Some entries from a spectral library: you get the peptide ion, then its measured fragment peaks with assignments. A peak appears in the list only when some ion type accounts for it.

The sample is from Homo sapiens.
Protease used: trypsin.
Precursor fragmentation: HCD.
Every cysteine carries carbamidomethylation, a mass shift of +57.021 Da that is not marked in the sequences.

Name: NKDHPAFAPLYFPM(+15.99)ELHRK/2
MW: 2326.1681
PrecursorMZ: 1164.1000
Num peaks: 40
235.121 8 internal-HP
253.096 10 internal-DH
340.165 13 b3-H2O
358.176 8 b3
387.207 6 internal-PAFA
440.279 6 y3
467.240 25 a4
477.225 6 b4-H2O
478.208 11 b4-NH3
495.236 70 b4
553.361 9 y4
663.327 12 b6
782.402 8 a7
810.397 20 b7
853.435 8 a8
864.408 12 b8-NH3
881.436 50 b8
884.988 5 y15-CH4SO^2+
916.990 11 y15^2+
926.490 14 y7
953.516 9 y16-CH4SO^2+
954.021 13 y16-CH4SO^2+ iso1
976.515 13 y16-H2O^2+
985.518 22 y16^2+
1043.028 8 y17^2+
1073.563 6 y8
1091.053 6 b18^2+
1091.552 15 b18^2+ iso1
1132.103 100 p-CH4SO^2+
1155.094 25 p-H2O^2+
1155.593 55 p-NH3^2+
1236.627 6 y9
1254.652 8 b11
1382.778 24 y11-CH4SO
1401.718 7 b12
1446.769 35 y11
1517.804 13 y12
1664.896 10 y13
1768.975 22 y15-CH4SO
1832.966 32 y15
ID confidence: 0.99

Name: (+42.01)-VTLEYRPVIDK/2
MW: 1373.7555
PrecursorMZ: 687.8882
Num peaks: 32
114.092 9 a1
129.103 23 y1-H2O
130.087 23 y1-NH3
142.087 4 b1
147.114 49 y1
215.140 28 a2
225.124 13 b2-H2O
243.135 61 b2
245.114 37 y2-NH3
262.141 61 y2
310.215 8 internal-PVI
338.208 12 b3-H2O
344.185 11 internal-TLE
356.220 21 b3
375.227 8 y3
445.760 9 y7^2+
485.262 9 b4
566.822 11 y9^2+
571.351 10 y5
617.348 100 y10^2+
678.892 6 p-H2O^2+
727.449 10 y6
804.420 26 b6
890.509 62 y7
972.553 12 a8
1000.549 23 b8
1019.559 74 y8
1085.633 9 a9
1113.634 29 b9
1132.631 13 y9
1228.675 41 b10
1233.692 26 y10
ID confidence: 0.99